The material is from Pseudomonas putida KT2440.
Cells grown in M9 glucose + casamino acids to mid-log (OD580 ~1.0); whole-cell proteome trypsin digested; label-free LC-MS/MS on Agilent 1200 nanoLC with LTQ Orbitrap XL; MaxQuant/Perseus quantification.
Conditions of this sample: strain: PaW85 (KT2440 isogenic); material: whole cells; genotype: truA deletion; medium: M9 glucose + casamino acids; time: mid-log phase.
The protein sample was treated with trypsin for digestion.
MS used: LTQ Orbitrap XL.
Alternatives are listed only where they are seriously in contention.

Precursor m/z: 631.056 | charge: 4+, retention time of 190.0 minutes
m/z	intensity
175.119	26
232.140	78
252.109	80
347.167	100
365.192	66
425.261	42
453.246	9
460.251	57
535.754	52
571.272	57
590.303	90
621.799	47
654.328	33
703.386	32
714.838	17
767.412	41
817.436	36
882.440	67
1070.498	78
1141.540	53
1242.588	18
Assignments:
y(1)	175.119
b(3)	252.109
b(4)	365.192
y(3)	425.261
internal PGAIN	453.246
y(9)^2+	535.754
y(10)^2+	571.272
b(7)	590.303
y(11)^2+	621.799
y(5)	654.328
b(8)	703.386
y(12)^2+	714.838
y(6)	767.412
b(9)	817.436
y(7)	882.440
y(9)	1070.498
y(10)	1141.540
y(11)	1242.588
Leading candidate: GGHIPGAINFEWTAGMDLNDHLR
Probability correct: 99%
Next best: none found
Share of listed intensity explained: 78%; Bond coverage: 14 of 22; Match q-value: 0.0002; From protein: Sulfurtransferase (rhdA, Q88DC0); Organism: Pseudomonas putida; Neutral mass: 2520.195 Da